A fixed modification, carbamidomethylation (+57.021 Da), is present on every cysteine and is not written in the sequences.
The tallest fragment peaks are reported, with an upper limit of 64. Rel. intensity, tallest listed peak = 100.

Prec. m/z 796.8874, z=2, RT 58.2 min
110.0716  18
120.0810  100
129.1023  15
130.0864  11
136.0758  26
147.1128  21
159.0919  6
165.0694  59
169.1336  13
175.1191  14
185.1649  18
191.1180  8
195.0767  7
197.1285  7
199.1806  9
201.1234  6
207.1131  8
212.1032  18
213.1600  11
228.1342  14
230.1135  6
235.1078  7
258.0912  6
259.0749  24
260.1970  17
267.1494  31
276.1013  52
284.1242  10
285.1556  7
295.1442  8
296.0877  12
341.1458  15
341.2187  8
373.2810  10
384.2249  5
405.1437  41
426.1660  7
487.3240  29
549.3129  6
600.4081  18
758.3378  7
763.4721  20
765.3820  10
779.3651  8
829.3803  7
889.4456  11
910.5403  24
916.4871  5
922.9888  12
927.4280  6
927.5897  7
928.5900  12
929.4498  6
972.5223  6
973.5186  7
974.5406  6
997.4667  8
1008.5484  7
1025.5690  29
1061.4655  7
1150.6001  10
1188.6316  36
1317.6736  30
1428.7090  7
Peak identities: 147.11: y1; 260.20: y2; 373.28: y3; 487.32: y4; 600.41: y5; 763.47: y6; 910.54: y7; 1025.57: y8; 1188.63: y9; 1317.67: y10; 276.10: b2; 405.14: b3; 129.10: y1-H2O; 130.09: y1-NH3; 1008.55: y8-NH3; 1428.71: y11-NH3; 212.10: b2-CH4SO; 258.09: b2-H2O; 259.07: b2-NH3; 341.15: b3-CH4SO; 228.13: internal-IN; 341.22: internal-INL; 426.17: internal-YDF; 120.08: imm F; 136.08: imm Y
Peptide: M(ox)QEYDFYINLLK
Conf.: 0.99
Elemental formula: C74H109N15O22S
Calculated mass: 1591.7592 Da
Precursor mass error: +0.6 ppm
Share of listed intensity explained: 59%
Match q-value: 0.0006
From protein: Uncharacterized protein (H16_B1381, Q0K1F4)
Position in protein: 1-12
Stretches of unproven order: M1-Q2

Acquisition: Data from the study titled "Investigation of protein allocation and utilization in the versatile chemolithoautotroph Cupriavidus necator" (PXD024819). In terms of species, the sample is from Cupriavidus necator H16. Experimental condition: strain: H16 (DSM 428); genome: GCA_000009285.2; material: whole cells; setting: chemostat steady state; medium: minimal medium, ammonium limitation (fructose carbon source); dilution rate: 0.20 per hour. The proteins had been digested by trypsin. The mass spectrometer used was Q Exactive HF, with HCD as the fragmentation method.